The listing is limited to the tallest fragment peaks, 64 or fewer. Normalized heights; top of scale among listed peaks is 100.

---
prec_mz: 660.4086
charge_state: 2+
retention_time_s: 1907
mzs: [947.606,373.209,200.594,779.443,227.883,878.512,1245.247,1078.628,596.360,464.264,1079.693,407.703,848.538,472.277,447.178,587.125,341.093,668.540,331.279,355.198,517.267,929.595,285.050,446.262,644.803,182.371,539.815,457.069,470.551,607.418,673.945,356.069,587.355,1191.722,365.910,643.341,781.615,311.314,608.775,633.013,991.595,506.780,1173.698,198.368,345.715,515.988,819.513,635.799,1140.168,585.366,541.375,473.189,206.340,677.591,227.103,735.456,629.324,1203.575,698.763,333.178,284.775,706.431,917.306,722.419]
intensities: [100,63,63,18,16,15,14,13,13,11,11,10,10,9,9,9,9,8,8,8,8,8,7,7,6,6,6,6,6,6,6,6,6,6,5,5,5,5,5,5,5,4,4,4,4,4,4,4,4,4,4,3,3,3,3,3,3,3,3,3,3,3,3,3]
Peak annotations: 947.606 is b9; 373.209 is y3; 779.443 is y7; 878.512 is y8; 1078.628 is y10; 596.360 is y11(2+); 848.538 is b8; 472.277 is y4; 355.198 is y3-H2O; 929.595 is b9-H2O; 539.815 is y10(2+); 587.355 is b11(2+); 1191.722 is y11; 991.595 is y9; 1173.698 is b11; 585.366 is y5; 541.375 is b5; 227.103 is internal PE; 735.456 is b7; 722.419 is y6
Suggested sequence: KLSIVGHLVPEK
Chance of being right: 90%
Mods: none
Chemical formula: C61H106N16O16
Monoisotopic mass: 1318.7973 Da
Error: +4.1 ppm
Share of listed intensity explained: 48%
Cleavages seen: 10 of 11
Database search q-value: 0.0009
Precursor neutral mass: 1318.803 Da

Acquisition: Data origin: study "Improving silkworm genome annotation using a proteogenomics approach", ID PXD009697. Organism(s): Bombyx mori. Proteins extracted, separated by SDS-PAGE, in-gel digested; peptides analysed by shotgun nanoflow LC-MS/MS on an Ettan MDLC system coupled to an LTQ-Orbitrap. The proteins underwent trypsin digestion. Instrument | LTQ Orbitrap.